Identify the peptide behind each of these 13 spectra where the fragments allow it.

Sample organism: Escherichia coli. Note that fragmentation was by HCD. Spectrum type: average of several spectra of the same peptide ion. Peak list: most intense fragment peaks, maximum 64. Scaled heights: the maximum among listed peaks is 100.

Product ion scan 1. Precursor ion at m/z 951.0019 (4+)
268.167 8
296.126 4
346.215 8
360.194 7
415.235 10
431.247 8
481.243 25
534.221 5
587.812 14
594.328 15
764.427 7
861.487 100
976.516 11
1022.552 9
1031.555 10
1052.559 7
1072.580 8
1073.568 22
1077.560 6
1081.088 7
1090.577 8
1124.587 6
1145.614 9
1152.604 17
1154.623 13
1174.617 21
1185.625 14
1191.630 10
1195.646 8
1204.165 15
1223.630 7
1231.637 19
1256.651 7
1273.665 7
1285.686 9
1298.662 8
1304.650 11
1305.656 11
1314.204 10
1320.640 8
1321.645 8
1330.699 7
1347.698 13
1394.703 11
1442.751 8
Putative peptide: FVVSVDTGLSHLTAALDRPNITVYGPTDPGLIGGYGK
Conf.: 90%
Runners-up: -
Bonds covered: 15 of 36 | Protein's organism: Escherichia coli | Order not shown by the fragments: F1-V2, S4-V5, D6-L12, T13-T22, G30-L31, Y35-K37
Assignments: 268.167 -> internal PGL | 346.215 -> b3 | 415.235 -> b4-18 | 431.247 -> y9^2 | 481.243 -> y5 | 587.812 -> y12^2 | 594.328 -> y6 | 764.427 -> y8 | 861.487 -> y9 | 976.516 -> y10 | 1077.560 -> y11 | 1090.577 -> y32^3 | 1124.587 -> b11-18 | 1145.614 -> b34^3 | 1152.604 -> y34^3 | 1154.623 -> b22^2 | 1174.617 -> y12 | 1185.625 -> y35^3 | 1195.646 -> b23-17^2 | 1204.165 -> b23^2 | 1231.637 -> y13 | 1273.665 -> y25^2 | 1285.686 -> b24^2 | 1314.204 -> b25^2 | 1394.703 -> y14

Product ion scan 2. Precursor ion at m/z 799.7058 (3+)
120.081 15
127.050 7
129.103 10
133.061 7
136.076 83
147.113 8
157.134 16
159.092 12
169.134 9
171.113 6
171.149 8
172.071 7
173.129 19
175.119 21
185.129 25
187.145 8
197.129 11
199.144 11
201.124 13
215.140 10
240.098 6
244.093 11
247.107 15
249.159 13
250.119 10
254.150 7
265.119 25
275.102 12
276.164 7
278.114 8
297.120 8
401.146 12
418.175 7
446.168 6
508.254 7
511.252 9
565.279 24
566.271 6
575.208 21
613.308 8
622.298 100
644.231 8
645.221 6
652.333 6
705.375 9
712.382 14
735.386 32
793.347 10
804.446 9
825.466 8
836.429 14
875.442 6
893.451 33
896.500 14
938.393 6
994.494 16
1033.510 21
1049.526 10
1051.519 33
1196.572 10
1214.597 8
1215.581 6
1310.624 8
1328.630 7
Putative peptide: EYGNESIYLNYGTGTLGGTMTR
Conf.: 99%
Runners-up: -
Bonds covered: 13 of 21 | Protein's organism: Escherichia coli | Order not shown by the fragments: E1-I7, Y8-L9, T19-M20
Assignments: 136.076 -> imm. Y | 171.113 -> internal LG | 172.071 -> internal GN | 173.129 -> internal SI-28 | 175.119 -> y1 | 187.145 -> internal TL-28 | 197.129 -> internal TL-18 | 201.124 -> internal SI | 215.140 -> internal TL | 244.093 -> internal NE | 250.119 -> internal NY-28 | 265.119 -> a2 | 275.102 -> b2-18 | 276.164 -> y2 | 278.114 -> internal NY | 446.168 -> b4-18 | 508.254 -> y4 | 565.279 -> y5 | 575.208 -> b5-18 | 622.298 -> y6 | 735.386 -> y7 | 793.347 -> b7 | 836.429 -> y8 | 875.442 -> y9-18 | 893.451 -> y9 | 938.393 -> b8-18 | 994.494 -> y10 | 1033.510 -> y11-18 | 1051.519 -> y11 | 1196.572 -> y12-18 | 1214.597 -> y12 | 1215.581 -> y12 isotope | 1310.624 -> y13-18 | 1328.630 -> y13

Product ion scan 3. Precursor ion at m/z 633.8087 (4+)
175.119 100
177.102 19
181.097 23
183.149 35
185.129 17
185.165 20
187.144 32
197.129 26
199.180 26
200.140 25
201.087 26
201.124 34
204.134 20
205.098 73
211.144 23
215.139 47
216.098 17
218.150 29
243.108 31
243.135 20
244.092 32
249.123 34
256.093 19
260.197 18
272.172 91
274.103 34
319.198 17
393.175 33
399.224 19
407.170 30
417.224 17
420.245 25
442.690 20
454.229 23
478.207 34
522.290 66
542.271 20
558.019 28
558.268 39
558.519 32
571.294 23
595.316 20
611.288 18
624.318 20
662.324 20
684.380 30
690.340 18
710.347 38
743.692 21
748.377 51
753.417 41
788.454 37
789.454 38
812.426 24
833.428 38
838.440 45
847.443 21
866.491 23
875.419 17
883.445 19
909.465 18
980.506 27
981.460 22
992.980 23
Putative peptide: FGVPM(ox)GYGGPHAAFFAAKDEYKR
Conf.: 90%
Runners-up: -
Bonds covered: 9 of 22 | Protein's organism: Escherichia coli | Order not shown by the fragments: F1-G2, P4-M5, G6-F15, E20-K22
Assignments: 175.119 -> y1 | 177.102 -> a2 | 205.098 -> b2 | 558.019 -> y20^4 | 558.268 -> y20^4 isotope | 558.519 -> y20^4 2nd isotope | 595.316 -> y4 | 662.324 -> y18^3 | 710.347 -> y5 | 743.692 -> y20^3 | 838.440 -> y6 | 909.465 -> y7 | 980.506 -> y8 | 992.980 -> y18^2

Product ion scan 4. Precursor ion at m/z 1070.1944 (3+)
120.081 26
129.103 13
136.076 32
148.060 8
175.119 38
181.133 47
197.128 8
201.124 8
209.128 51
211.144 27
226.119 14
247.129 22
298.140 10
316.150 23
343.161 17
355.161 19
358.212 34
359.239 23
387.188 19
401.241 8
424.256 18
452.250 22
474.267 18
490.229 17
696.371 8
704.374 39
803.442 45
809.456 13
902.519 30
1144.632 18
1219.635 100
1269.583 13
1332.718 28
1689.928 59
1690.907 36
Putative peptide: GGDIFIIQSTC(cam)APTNDNLM(ox)ELVVMVDALR
Conf.: 90%
Runners-up: -
Bonds covered: 9 of 28 | Protein's organism: Escherichia coli | Order not shown by the fragments: G1-I4, I6-M19, E20-L21, M24-V25, A27-L28
Assignments: 120.081 -> imm. F | 175.119 -> y1 | 343.161 -> b4 | 359.239 -> y3 | 474.267 -> y4 | 490.229 -> b5 | 704.374 -> y6 | 803.442 -> y7 | 902.519 -> y8 | 1144.632 -> y10

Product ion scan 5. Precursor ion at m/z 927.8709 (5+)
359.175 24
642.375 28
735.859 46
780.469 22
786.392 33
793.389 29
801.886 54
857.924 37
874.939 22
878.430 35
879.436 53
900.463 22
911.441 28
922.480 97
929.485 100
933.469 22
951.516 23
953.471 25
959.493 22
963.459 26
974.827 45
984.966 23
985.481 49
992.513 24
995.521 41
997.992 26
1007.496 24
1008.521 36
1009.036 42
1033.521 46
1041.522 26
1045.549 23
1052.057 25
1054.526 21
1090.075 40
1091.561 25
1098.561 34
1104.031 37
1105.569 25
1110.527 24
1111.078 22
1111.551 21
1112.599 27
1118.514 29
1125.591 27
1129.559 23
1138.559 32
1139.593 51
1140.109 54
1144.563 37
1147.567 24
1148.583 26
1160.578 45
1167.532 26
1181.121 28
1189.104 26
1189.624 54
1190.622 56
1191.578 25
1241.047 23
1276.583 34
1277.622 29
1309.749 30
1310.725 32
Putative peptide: FVKPLDEALILEMAASHEALVTVEENAIMGGAGSGVNEVLM(ox)AHR
Conf.: 60%
Runners-up: -
Assignments: 359.175 -> internal IMGG | 735.859 -> y15^2 | 857.924 -> y17^2 | 900.463 -> b8 | 933.469 -> b17^2 | 985.481 -> y8 | 995.521 -> b9-18 | 997.992 -> b18^2 | 1033.521 -> b19^2 | 1090.075 -> b20^2 | 1139.593 -> b21^2 | 1140.109 -> b21^2 isotope | 1181.121 -> b22-18^2 | 1276.583 -> y25-18^2

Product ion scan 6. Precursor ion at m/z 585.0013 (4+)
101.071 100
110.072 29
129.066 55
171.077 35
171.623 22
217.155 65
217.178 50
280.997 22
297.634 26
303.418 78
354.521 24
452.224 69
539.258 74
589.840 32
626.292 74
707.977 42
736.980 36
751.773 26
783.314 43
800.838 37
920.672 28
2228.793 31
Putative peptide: GASSGQSSSHGQHGSGSSQSSGYGR
Conf.: 60%
Runners-up: -
Assignments: 101.071 -> a2 | 110.072 -> imm. H | 129.066 -> b2 | 452.224 -> y4 | 539.258 -> y5 | 626.292 -> y6 | 707.977 -> y22^3 | 736.980 -> y23^3 | 783.314 -> b18-18^2

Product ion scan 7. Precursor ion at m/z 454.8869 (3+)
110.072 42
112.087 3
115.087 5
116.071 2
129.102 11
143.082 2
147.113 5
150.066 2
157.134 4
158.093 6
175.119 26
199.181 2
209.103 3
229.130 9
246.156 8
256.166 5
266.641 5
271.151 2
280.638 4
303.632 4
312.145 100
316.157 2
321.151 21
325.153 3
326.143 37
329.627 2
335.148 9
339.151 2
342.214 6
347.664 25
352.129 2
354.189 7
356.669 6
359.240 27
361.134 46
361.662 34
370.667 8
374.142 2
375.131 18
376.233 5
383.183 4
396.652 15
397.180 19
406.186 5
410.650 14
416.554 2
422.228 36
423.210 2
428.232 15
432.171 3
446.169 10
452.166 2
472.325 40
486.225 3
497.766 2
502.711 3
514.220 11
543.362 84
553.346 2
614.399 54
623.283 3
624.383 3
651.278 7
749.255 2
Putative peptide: GGRT(ph)C(cam)HAAIIAR
Conf.: 99%
Runners-up: -
Bonds covered: 9 of 11 | Protein's organism: Escherichia coli | Order not shown by the fragments: G1-R3
Assignments: 110.072 -> imm. H | 112.087 -> imm. R-17 | 115.087 -> internal AA-28 | 143.082 -> internal AA | 158.093 -> y1-17 | 175.119 -> y1 | 209.103 -> internal HA | 229.130 -> y2-17 | 246.156 -> y2 | 256.166 -> internal AAI | 271.151 -> b3 | 326.143 -> b6-98^2 | 342.214 -> y3-17 | 354.189 -> b4-98 | 359.240 -> y3 | 361.662 -> b7-98^2 | 375.131 -> b6^2 | 376.233 -> y7^2 | 397.180 -> b8-98^2 | 410.650 -> b7^2 | 422.228 -> prec-98^3 | 446.169 -> b8^2 | 452.166 -> b4 | 472.325 -> y4 | 497.766 -> y9-98^2 | 502.711 -> b9^2 | 514.220 -> b5-98 | 543.362 -> y5 | 614.399 -> y6 | 651.278 -> b6-98 | 749.255 -> b6

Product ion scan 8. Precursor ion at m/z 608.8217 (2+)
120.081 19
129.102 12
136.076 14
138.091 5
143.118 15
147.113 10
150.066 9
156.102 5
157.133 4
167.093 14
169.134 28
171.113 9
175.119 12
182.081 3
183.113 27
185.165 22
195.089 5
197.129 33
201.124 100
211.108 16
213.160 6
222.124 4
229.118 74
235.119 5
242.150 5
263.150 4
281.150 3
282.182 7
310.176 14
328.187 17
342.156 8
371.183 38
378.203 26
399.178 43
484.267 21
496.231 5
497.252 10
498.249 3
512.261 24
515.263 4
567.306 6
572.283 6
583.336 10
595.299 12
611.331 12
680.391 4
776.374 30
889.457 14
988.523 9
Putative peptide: EVVIGFGHPVY
Conf.: 99%
Runners-up: -
Bonds covered: 8 of 10 | Protein's organism: Escherichia coli | Order not shown by the fragments: E1-V2, G5-F6
Assignments: 120.081 -> imm. F | 136.076 -> imm. Y | 143.118 -> internal IG-28 | 167.093 -> internal GH-28 | 169.134 -> internal PV-28 | 171.113 -> internal IG | 182.081 -> y1 | 185.165 -> internal VI-28 | 195.089 -> internal GH | 197.129 -> internal PV | 201.124 -> a2 | 211.108 -> b2-18 | 213.160 -> internal VI | 229.118 -> b2 | 235.119 -> internal HP | 281.150 -> y2 | 310.176 -> b3-18 | 328.187 -> b3 | 342.156 -> internal FGH | 378.203 -> y3 | 399.178 -> internal GFGH | 497.252 -> y4-18 | 498.249 -> y4-18 isotope | 515.263 -> y4 | 572.283 -> y5 | 776.374 -> y7 | 889.457 -> y8 | 988.523 -> y9

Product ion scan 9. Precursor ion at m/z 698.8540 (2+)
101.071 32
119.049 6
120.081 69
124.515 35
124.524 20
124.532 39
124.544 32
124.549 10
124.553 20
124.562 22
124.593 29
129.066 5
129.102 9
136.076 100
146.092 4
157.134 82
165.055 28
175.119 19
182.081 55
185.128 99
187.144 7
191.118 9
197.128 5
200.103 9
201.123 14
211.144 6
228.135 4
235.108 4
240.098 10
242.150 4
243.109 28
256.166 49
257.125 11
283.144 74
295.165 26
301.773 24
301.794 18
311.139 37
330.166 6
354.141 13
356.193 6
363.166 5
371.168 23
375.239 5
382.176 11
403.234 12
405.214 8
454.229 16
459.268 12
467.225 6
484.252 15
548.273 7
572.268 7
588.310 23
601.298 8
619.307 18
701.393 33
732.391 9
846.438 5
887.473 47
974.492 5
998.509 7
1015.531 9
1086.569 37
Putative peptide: FYAQWIENAVR
Conf.: 99%
Runners-up: -
Bonds covered: 7 of 10 | Protein's organism: Escherichia coli | Order not shown by the fragments: F1-Y2, N8-V10
Assignments: 101.071 -> imm. Q | 120.081 -> imm. F | 136.076 -> imm. Y | 175.119 -> y1 | 283.144 -> a2 | 311.139 -> b2 | 363.166 -> internal YAQ | 382.176 -> b3 | 459.268 -> y4 | 588.310 -> y5 | 701.393 -> y6 | 887.473 -> y7 | 998.509 -> y8-17 | 1015.531 -> y8 | 1086.569 -> y9

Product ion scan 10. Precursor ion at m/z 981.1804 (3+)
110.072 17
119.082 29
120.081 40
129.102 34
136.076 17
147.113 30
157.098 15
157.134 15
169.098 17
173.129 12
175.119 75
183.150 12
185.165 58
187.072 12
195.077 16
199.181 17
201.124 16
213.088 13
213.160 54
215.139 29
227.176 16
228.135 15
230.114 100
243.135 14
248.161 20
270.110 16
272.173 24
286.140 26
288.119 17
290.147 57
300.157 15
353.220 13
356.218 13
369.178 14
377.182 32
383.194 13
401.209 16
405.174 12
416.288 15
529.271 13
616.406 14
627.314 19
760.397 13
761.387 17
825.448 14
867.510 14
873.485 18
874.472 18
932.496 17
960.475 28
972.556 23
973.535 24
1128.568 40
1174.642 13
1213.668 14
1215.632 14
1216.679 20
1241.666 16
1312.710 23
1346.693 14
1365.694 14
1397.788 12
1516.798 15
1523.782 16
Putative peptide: FETERPSLPAIALNTDNVVLTAIAN(deam)DR
Conf.: 98%
Runners-up: -
Bonds covered: 13 of 26 | Protein's organism: Escherichia coli | Order not shown by the fragments: E2-L8, N14-V18, T21-A24
Assignments: 120.081 -> imm. F | 175.119 -> y1 | 286.140 -> y5-18^2 | 290.147 -> y2 | 300.157 -> internal IAN(deam) | 353.220 -> internal PAIA | 405.174 -> y3 | 529.271 -> b9^2 | 761.387 -> y7 | 874.472 -> y8 | 932.496 -> a8 | 960.475 -> b8 | 973.535 -> y9 | 1128.568 -> b10 | 1213.668 -> a11 | 1241.666 -> b11 | 1312.710 -> b12 | 1397.788 -> y26^2 | 1516.798 -> y14

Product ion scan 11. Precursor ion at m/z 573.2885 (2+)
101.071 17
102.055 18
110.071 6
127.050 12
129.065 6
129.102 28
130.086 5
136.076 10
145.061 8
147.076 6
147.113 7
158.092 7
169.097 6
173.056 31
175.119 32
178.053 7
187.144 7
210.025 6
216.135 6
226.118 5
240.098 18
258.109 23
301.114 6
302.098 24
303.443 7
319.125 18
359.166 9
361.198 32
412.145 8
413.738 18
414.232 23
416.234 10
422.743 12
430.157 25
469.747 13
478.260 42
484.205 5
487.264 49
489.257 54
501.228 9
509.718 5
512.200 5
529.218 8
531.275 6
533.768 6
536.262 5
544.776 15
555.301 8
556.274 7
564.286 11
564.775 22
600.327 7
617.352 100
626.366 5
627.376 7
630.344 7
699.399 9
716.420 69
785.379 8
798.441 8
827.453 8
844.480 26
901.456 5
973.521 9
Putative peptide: GDEQVKQWR
Conf.: 99%
Runners-up: -
Bonds covered: 8 of 8 | Protein's organism: Escherichia coli | Order not shown by the fragments: none
Assignments: 101.071 -> imm. Q | 102.055 -> imm. E | 145.061 -> a2 | 158.092 -> y1-17 | 173.056 -> b2 | 175.119 -> y1 | 240.098 -> internal EQ-18 | 258.109 -> internal EQ | 302.098 -> b3 | 361.198 -> y2 | 412.145 -> b4-18 | 414.232 -> y6-17^2 | 422.743 -> y6^2 | 430.157 -> b4 | 478.260 -> y7-18^2 | 487.264 -> y7^2 | 489.257 -> y3 | 512.200 -> b5-17 | 536.262 -> y8-17^2 | 544.776 -> y8^2 | 564.286 -> prec-18^2 | 564.775 -> prec-17^2 | 600.327 -> y4-17 | 617.352 -> y4 | 699.399 -> y5-17 | 716.420 -> y5 | 785.379 -> b7 | 827.453 -> y6-17 | 844.480 -> y6 | 973.521 -> y7

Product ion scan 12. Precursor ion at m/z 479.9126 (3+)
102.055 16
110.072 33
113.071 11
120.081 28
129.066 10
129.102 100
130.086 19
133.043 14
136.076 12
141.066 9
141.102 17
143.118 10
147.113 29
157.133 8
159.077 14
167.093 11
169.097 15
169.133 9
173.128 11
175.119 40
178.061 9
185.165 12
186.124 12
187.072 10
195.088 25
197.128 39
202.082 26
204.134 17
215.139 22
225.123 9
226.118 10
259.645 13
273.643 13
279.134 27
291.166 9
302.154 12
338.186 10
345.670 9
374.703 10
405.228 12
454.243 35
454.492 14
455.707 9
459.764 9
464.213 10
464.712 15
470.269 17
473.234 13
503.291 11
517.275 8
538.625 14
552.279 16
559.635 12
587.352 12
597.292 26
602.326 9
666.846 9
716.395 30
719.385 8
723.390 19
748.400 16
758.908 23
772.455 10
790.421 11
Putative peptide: GHLTHGSPVNFSGK
Conf.: 99%
Runners-up: -
Bonds covered: 8 of 13 | Protein's organism: Escherichia coli | Order not shown by the fragments: G1-H2, L3-H5, P8-V9, N10-F11
Assignments: 110.072 -> imm. H | 120.081 -> imm. F | 129.102 -> y1-18 | 130.086 -> y1-17 | 147.113 -> y1 | 167.093 -> a2 | 186.124 -> y2-18 | 195.088 -> b2 | 204.134 -> y2 | 273.643 -> b5^2 | 291.166 -> y3 | 302.154 -> b6^2 | 345.670 -> b7^2 | 374.703 -> y7^2 | 552.279 -> y5 | 748.400 -> y7

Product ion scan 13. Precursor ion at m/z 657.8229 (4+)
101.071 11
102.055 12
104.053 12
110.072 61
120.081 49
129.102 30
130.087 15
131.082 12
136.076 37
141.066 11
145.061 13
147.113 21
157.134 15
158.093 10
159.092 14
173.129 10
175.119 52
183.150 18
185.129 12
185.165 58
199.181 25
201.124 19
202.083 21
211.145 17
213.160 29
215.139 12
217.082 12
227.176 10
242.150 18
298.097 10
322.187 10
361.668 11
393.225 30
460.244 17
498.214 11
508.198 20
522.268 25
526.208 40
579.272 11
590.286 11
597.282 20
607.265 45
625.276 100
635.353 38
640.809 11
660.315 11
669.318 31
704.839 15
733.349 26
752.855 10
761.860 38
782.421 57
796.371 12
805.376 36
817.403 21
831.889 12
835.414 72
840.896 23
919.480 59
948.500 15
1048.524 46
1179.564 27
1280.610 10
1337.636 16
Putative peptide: EVC(cam)HVPLIASGGAGTMEHFLEAFR
Conf.: 99%
Runners-up: -
Bonds covered: 20 of 23 | Protein's organism: Escherichia coli | Order not shown by the fragments: E1-H4
Assignments: 102.055 -> a1 | 104.053 -> imm. M | 110.072 -> imm. H | 120.081 -> imm. F | 145.061 -> internal SG | 157.134 -> internal IA-28 | 158.093 -> y1-17 | 175.119 -> y1 | 183.150 -> internal PL-28 | 185.129 -> internal IA | 199.181 -> internal LI-28 | 201.124 -> a2 | 202.083 -> internal SGG | 211.145 -> internal PL | 227.176 -> internal LI | 298.097 -> internal C(cam)H | 322.187 -> y2 | 361.668 -> b6^2 | 393.225 -> y3 | 460.244 -> y7^2 | 498.214 -> a4 | 508.198 -> b4-18 | 522.268 -> y4 | 526.208 -> b4 | 590.286 -> y9^2 | 597.282 -> a5 | 607.265 -> b5-18 | 625.276 -> b5 | 635.353 -> y5 | 640.809 -> y10^2 | 660.315 -> y11-18^2 | 669.318 -> y11^2 | 704.839 -> y12^2 | 733.349 -> y13^2 | 752.855 -> y14-18^2 | 761.860 -> y14^2 | 782.421 -> y6 | 796.371 -> y15-18^2 | 805.376 -> y15^2 | 817.403 -> b7-18 | 831.889 -> y16-18^2 | 835.414 -> b7 | 840.896 -> y16^2 | 919.480 -> y7 | 948.500 -> b8 | 1048.524 -> y8 | 1179.564 -> y9 | 1280.610 -> y10 | 1337.636 -> y11